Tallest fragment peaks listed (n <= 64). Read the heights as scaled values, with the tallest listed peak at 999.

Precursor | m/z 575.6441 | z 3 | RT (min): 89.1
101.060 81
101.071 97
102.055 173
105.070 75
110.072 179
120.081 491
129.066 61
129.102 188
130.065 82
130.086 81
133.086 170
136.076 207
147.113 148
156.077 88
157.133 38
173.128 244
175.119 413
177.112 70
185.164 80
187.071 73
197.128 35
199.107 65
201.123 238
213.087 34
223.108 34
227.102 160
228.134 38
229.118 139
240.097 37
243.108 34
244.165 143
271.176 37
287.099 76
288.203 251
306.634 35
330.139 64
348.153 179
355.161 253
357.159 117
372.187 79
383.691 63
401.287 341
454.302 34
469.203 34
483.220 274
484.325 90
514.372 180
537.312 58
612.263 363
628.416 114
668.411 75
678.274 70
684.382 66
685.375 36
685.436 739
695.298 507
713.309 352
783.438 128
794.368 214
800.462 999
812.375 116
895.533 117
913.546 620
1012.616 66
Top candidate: PEQQETVLDGNLIIR
Confidence: 99%
Lower-ranked matches: none
Calculated monoisotopic mass: 1723.9105 Da; Precursor error: +0.0 ppm; Matched intensity: 69%; Backbone bonds with an ion: 13 of 14; Residues the ladder does not order: P1-E2
Annotated peaks: immonium Q (101.071), immonium E (102.055), internal TV-CO (173.128), y1+ (175.119), a2+ (199.107), internal TV (201.123), b2+ (227.102), internal NL (228.134), internal LD (229.118), y2-NH3+ (271.176), internal DGN (287.099), y2+ (288.203), b3+ (355.161), y3+ (401.287), internal NLII (454.302), b4+ (483.220), y4+ (514.372), b5+ (612.263), y5+ (628.416), y6-NH3+ (668.411), y6+ (685.436), b6-H2O+ (695.298), b6+ (713.309), y7-NH3+ (783.438), b7-H2O+ (794.368), y7+ (800.462), b7+ (812.375), y8-H2O+ (895.533), y8+ (913.546), y9+ (1012.616)

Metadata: The sample is from Homo sapiens. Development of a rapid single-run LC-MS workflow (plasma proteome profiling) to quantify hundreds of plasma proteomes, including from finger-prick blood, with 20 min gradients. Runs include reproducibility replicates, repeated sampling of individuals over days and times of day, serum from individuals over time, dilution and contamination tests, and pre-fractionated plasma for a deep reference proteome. Recorded for this sample: extract: depleted plasma, basic reversed-phase peptide fraction; fraction: 7. Tandem mass spectra were obtained by HCD.